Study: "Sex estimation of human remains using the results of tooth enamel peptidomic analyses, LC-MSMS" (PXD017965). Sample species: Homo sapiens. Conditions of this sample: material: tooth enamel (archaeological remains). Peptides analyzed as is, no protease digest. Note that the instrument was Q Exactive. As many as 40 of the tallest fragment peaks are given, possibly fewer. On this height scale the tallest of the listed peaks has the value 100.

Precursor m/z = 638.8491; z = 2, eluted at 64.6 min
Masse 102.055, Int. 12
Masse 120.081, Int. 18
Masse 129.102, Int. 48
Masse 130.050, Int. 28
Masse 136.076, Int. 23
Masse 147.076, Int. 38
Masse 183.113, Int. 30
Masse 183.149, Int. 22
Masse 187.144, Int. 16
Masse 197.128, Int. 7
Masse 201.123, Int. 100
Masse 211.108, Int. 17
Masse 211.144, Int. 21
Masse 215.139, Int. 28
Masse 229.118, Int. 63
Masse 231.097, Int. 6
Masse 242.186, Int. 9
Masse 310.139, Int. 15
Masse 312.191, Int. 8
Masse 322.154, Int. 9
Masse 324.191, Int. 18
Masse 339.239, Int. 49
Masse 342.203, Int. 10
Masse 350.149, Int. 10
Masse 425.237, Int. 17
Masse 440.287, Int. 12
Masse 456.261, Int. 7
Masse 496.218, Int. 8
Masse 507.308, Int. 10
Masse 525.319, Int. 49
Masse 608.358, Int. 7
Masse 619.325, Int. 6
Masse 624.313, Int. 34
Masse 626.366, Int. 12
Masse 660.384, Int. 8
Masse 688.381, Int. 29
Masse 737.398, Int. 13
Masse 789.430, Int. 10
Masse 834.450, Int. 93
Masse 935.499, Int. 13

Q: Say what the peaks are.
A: y1 147.076, y2 310.139, y3 496.218, y4 624.313, y5 737.398, y6 834.450, y7 935.499, b2 229.118, b3 342.203, y1-NH3 130.050, b2-H2O 211.108, b3-H2O 324.191, b4-H2O 425.237, a1 102.055, a2 201.123, internal-PL-CO 183.149, internal-LT-CO 187.144, internal-LT-H2O 197.128, internal-PL 211.144, internal-LT 215.139, internal-LK 242.186, internal-LTP 312.191, internal-WY-CO 322.154, internal-PLK 339.239, internal-WY 350.149, internal-TPLK 440.287, internal-PLKW 525.319, internal-PLKWY 688.381, immonium Y 136.076

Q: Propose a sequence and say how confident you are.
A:
1) EVLTPLKWYQ (very strong)

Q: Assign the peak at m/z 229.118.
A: m/z 229.118 is due to b2, that is, the first 2 residues (EV), charge 1+.

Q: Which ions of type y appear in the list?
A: y1, y2, y3, y4, y5, y6 and y7.

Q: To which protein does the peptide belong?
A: Amelogenin, X isoform (AMELX, Q99217), residues 34 to 43.

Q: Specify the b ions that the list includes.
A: b2 and b3.